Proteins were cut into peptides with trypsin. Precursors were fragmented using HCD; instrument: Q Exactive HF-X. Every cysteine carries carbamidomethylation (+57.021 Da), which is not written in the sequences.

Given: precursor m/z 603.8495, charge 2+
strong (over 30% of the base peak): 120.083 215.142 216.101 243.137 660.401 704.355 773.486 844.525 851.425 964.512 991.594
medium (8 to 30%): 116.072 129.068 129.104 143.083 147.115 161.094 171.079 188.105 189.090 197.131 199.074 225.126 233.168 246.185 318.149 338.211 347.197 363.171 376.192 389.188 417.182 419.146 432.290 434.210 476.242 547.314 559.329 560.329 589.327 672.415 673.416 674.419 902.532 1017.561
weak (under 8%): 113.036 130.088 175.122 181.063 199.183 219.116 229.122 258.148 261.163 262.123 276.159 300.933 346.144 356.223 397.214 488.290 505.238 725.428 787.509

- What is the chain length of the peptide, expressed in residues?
  11 residues long.

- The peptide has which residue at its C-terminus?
  The residue is lysine (K).

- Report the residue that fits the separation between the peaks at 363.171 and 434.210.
  Between the peaks lies a gap of 71.039, matching alanine (A), for which the residue mass is 71.037.

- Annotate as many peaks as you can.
  Imm-F = 120.083; y1-18 = 129.104; y1-17 = 130.088; y1 = 147.115; a2 = 188.105; b2-17 = 199.074; b2 = 216.101; y2 = 246.185; b3-17 = 346.144; b3 = 363.171; b4-17 = 417.182; y4 = 432.290; b4 = 434.210; y5 = 547.314; y6 = 660.401; y7 = 773.486; y8 = 844.525; y9 = 991.594

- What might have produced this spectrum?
  #1 TNFAIIDSVVK (0.99)
Likely also present: EILFDLEAEK (2+), giving b2 = 243.137; y2 = 276.159; y3 = 347.197; b3 = 356.223; y4 = 476.242; y5 = 589.327; y6 = 704.355; y7 = 851.425; y8 = 964.512